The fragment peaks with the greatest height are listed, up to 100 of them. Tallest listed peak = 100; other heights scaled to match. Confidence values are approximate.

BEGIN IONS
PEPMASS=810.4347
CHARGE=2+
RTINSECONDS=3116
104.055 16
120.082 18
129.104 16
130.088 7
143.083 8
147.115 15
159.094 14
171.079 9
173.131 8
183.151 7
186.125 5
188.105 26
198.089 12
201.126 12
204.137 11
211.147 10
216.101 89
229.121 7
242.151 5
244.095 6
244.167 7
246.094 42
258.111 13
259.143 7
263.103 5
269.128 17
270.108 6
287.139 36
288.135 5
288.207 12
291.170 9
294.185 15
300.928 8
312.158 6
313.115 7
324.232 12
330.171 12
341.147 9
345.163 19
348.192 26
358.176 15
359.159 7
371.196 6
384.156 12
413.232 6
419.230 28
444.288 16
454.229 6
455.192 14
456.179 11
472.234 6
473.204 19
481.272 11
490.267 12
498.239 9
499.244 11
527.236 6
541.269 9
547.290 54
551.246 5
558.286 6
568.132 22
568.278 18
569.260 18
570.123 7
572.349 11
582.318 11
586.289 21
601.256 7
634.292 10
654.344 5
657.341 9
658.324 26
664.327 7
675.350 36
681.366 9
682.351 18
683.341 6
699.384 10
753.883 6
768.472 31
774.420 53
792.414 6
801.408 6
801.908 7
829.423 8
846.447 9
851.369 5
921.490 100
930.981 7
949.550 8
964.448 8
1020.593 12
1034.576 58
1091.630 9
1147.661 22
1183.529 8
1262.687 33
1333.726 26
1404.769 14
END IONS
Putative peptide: NTAADLLFVQGAAGSGK
Estimated confidence: near certain
Close rivals: none
Modified residues: none
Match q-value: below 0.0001
Residues whose order the peaks leave open: N1-T2
Fragment matches: imm F at 120.082; y1-H2O at 129.104; y1-NH3 at 130.088; internal AA at 143.083; y1 at 147.115; y2-H2O at 186.125; a2 at 188.105; b2-H2O at 198.089; internal DL-CO at 201.126; y2 at 204.137; b2 at 216.101; internal DL at 229.121; internal AAD at 258.111; a3 at 259.143; b3-H2O at 269.128; b3 at 287.139; y3 at 291.170; b4-NH3 at 341.147; y4 at 348.192; b4 at 358.176; internal TAAD at 359.159; internal AADL at 371.196; y5 at 419.230; b5-H2O at 455.192; b5-NH3 at 456.179; b5 at 473.204; y6 at 490.267; y7 at 547.290; b6-H2O at 568.278; b6-NH3 at 569.260; b6 at 586.289; y8-H2O at 657.341; y8-NH3 at 658.324; y8 at 675.350; b7-H2O at 681.366; b7-NH3 at 682.351; y9 at 774.420; b8-NH3 at 829.423; b8 at 846.447; y10 at 921.490; y11 at 1034.576; y12 at 1147.661; y13 at 1262.687; y14 at 1333.726; y15 at 1404.769

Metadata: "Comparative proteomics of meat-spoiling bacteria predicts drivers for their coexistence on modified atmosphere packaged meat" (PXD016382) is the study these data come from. Sample conditions: material: bacterial cells; medium: meat simulation medium; time: exponential growth phase. The digestion used trypsin. These are HCD spectra acquired on Q Exactive HF-X.